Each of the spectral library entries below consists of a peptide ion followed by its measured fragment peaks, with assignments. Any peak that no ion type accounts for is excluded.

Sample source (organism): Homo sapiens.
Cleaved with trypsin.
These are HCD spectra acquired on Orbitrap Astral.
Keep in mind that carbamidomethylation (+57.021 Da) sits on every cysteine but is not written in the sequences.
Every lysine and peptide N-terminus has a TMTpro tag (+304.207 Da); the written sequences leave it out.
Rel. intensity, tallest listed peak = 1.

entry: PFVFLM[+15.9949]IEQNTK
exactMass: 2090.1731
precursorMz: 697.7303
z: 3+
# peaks
(120.080, 0.566) = imm. F, (215.139, 0.063) = internal IE-CO, (233.132, 0.125) = internal LM[+15.9949]-CO, (243.132, 0.034) = internal IE, (261.126, 0.132) = internal LM[+15.9949]
(305.214, 0.171) = intact tag, (324.707, 0.046) = y3-H2O²⁺, (451.321, 0.391) = y1, (521.338, 0.069) = a2, (534.359, 0.036) = y2-H2O
(549.332, 0.260) = b2, (552.365, 0.263) = y2, (620.407, 0.101) = a3, (648.402, 1.000) = b3, (666.407, 0.216) = y3
(691.732, 0.063) = prec-H2O³⁺, (767.475, 0.034) = a4, (777.442, 0.117) = y4-NH3, (794.464, 0.131) = y4, (795.470, 0.681) = b4
(905.500, 0.087) = y5-H2O, (908.555, 0.193) = b5, (923.509, 0.102) = y5, (991.588, 0.135) = b6-CH4SO, (1019.560, 0.051) = y6-NH3
(1036.602, 0.032) = y6, (1055.591, 0.211) = b6, (1168.672, 0.047) = b7
END
Reliability: 99%

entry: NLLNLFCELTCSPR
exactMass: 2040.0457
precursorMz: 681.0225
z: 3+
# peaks
(112.086, 0.031) = imm. R-NH3, (120.080, 0.637) = imm. F, (121.085, 0.043) = imm. F+i, (175.120, 0.154) = y1, (200.139, 0.078) = internal LN-CO
(228.134, 0.124) = internal LN, (243.133, 0.052) = internal EL, (255.144, 0.210) = y2-NH3, (262.084, 0.129) = internal TC, (272.170, 0.226) = y2
(290.080, 0.149) = internal CE, (305.213, 0.089) = intact tag, (308.105, 0.036) = internal FC, (342.178, 0.037) = y3-NH3, (349.115, 0.040) = internal TCS
(359.200, 0.063) = y3, (419.256, 0.497) = b1, (437.149, 0.059) = internal FCE, (502.209, 0.052) = y4-NH3, (504.207, 0.076) = internal CELT
(504.347, 0.219) = a2, (519.232, 0.273) = y4, (532.340, 1.000) = b2, (576.253, 0.040) = y9-H2O²⁺, (603.250, 0.070) = y5-NH3
(617.429, 0.080) = a3, (620.281, 0.350) = y5, (645.425, 0.573) = b3, (675.016, 0.080) = prec-H2O³⁺, (715.353, 0.088) = y6-H2O
(731.474, 0.144) = a4, (733.368, 0.277) = y6, (759.467, 0.861) = b4, (844.394, 0.050) = y7-H2O, (844.560, 0.054) = a5
(862.406, 0.351) = y7, (872.549, 0.379) = b5, (1004.421, 0.070) = y8-H2O, (1005.417, 0.074) = y8-NH3, (1019.619, 0.101) = b6
(1022.444, 0.492) = y8, (1169.505, 0.188) = y9, (1396.640, 0.062) = y11
END
Reliability: 99%

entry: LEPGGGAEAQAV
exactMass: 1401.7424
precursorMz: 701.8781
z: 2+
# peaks
(118.086, 0.134) = y1, (155.081, 0.057) = internal PG, (172.109, 0.046) = internal AQ-CO, (173.091, 0.026) = internal AE-CO, (183.075, 0.102) = internal AE-H2O
(189.122, 0.037) = y2, (200.103, 0.200) = internal AQ, (201.086, 0.143) = internal AE, (254.115, 0.038) = internal AEA-H2O, (258.107, 0.023) = internal GAE
(269.124, 0.125) = internal PGGG, (271.140, 0.031) = internal AQA, (272.123, 0.031) = internal AEA, (299.171, 0.053) = y3-H2O, (300.154, 0.015) = y3-NH3
(305.213, 0.060) = intact tag, (311.134, 0.043) = internal EAQ-H2O, (315.130, 0.014) = internal GGAE, (329.147, 0.029) = internal EAQ, (340.163, 0.076) = internal PGGGA
(371.191, 0.027) = y4-NH3, (390.304, 0.058) = a1, (400.180, 0.020) = internal AEAQ, (418.296, 0.253) = b1, (469.202, 0.130) = internal PGGGAE
(519.349, 0.052) = a2, (547.341, 1.000) = b2, (644.393, 0.025) = b3, (683.404, 0.066) = b4-H2O, (758.433, 0.122) = b5
(787.462, 0.029) = a6, (797.451, 0.029) = b6-H2O, (815.455, 0.464) = b6, (886.492, 0.232) = b7, (987.543, 0.050) = a8
(1015.533, 0.254) = b8, (1086.572, 0.059) = b9
END
Reliability: 99%

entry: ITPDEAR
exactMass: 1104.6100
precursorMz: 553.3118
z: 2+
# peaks
(112.086, 0.127) = imm. R-NH3, (158.092, 0.186) = y1-NH3, (175.119, 0.663) = y1, (229.130, 0.144) = y2-NH3, (246.155, 0.732) = y2
(305.213, 0.116) = intact tag, (342.129, 0.084) = internal PDE, (358.173, 0.077) = y3-NH3, (375.197, 1.000) = y3, (418.298, 0.436) = b1
(443.176, 0.047) = internal TPDE, (473.197, 0.048) = y4-NH3, (490.228, 0.058) = y4, (519.343, 0.205) = b2, (570.252, 0.157) = y5-NH3
(587.277, 0.222) = y5, (688.322, 0.062) = y6, (731.423, 0.429) = b4, (860.469, 0.167) = b5
END
Reliability: 99%